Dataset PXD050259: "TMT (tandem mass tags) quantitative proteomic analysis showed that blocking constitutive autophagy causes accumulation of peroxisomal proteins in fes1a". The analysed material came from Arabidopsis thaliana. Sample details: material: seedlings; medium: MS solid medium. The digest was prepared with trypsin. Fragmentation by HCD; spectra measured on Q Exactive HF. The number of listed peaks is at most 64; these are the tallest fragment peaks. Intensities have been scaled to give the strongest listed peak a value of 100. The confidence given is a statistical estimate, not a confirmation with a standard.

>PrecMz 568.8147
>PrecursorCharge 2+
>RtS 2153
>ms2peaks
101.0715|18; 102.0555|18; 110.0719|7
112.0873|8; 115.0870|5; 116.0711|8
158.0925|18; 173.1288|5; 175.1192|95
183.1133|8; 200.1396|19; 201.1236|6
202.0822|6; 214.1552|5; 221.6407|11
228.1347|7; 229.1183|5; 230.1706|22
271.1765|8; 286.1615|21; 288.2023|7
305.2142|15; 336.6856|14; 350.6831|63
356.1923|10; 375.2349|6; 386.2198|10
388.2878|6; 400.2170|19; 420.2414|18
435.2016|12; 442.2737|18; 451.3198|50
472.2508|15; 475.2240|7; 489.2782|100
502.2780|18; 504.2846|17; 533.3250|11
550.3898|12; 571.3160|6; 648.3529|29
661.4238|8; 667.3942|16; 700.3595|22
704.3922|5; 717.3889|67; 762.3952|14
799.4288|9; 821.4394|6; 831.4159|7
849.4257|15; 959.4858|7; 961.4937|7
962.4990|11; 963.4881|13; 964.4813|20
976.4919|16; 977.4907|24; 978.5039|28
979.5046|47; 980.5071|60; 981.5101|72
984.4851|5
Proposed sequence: [TMTpro]-DLDNSIR 99%
Mass error: -0.8 ppm
Explained intensity: 44%
Bonds covered: 6 of 6
Peak labels: 489.2782 y4 | 175.1192 y1 | 717.3889 y6 | 350.6831 y6-NH3²⁺ | 648.3529 b3 | 700.3595 y6-NH3 | 158.0925 y1-NH3 | 420.2414 b1 | 849.4257 b5 | 472.2508 y4-NH3 | 305.2142 whole tag | 762.3952 b4 | 533.3250 b2 | 271.1765 y2-NH3 | 112.0873 imm R-NH3 | 183.1133 internal-SI-H2O | 288.2023 y2 | 831.4159 b5-H2O | 375.2349 y3 | 201.1236 internal-SI | 202.0822 internal-NS | 229.1183 internal-LD | 173.1288 internal-SI-CO